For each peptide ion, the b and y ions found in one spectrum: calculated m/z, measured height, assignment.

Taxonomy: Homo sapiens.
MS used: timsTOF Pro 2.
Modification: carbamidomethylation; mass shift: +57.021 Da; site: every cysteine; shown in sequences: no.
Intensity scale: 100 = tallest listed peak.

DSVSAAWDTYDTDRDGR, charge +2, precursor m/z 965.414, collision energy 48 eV
503.268 100 y4
531.241 87 b6
717.320 30 b7
719.343 84 y6
834.370 70 y7
933.395 94 b9
1098.481 91 y9
1213.508 74 y10
1541.661 34 y13

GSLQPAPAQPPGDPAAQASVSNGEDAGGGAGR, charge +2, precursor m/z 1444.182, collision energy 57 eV
545.279 81 y7
554.293 100 b6
660.306 82 y8
722.383 50 b8
850.442 81 b9
1455.723 70 b16

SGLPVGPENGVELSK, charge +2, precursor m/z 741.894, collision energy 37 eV
355.198 42 b4
454.266 61 b5
476.271 26 y4
511.287 100 b6
575.340 45 y5
632.361 39 y6
737.383 39 b8
746.404 40 y7
875.447 25 y8
908.447 51 b10
972.500 57 y9
1007.516 29 b11
1029.521 49 y10
1128.589 18 y11
1225.642 42 y12

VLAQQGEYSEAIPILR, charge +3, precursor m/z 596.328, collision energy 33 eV
288.203 40 y2
401.287 38 y3
412.255 46 b4
498.340 100 y4
540.314 54 b5
611.424 35 y5
682.461 36 y6
726.378 41 b7
811.504 20 y7
889.441 41 b8
898.536 26 y8
976.473 25 b9
1105.516 26 b10